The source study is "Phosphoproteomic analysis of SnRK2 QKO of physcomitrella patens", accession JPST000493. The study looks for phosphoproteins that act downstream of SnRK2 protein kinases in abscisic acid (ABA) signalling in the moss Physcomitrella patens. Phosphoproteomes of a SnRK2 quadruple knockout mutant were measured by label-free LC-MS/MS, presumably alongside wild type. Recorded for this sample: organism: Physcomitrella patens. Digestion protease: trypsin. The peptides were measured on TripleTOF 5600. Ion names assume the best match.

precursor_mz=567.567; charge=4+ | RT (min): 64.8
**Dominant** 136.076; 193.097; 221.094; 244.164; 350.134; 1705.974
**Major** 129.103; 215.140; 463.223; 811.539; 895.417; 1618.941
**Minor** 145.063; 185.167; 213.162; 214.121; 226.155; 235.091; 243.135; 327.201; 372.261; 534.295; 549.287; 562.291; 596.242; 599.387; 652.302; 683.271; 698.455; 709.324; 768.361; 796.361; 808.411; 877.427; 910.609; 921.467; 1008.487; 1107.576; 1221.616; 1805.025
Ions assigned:
a2	193.10
imm Y	136.08
b2	221.09
y16	1705.97
y2	244.16
b3	350.13
y1-18	129.10
y15	1618.94
internal EL-28	215.14
b4	463.22
y7	811.54
y5	599.39
y2-18	226.16
internal EL	243.14
internal LVN	327.20
y8	910.61
y6	698.46
internal VN	214.12
a5	534.30
y3	372.26
y17	1805.03
b5	562.29
Best candidate: GYELVSGGTENHLVLVNLKPK
Match probability: 99%
Modified residues: none | Monoisotopic mass: 2266.2321 Da | Matched intensity: 75% | Neutral mass: 2266.239 Da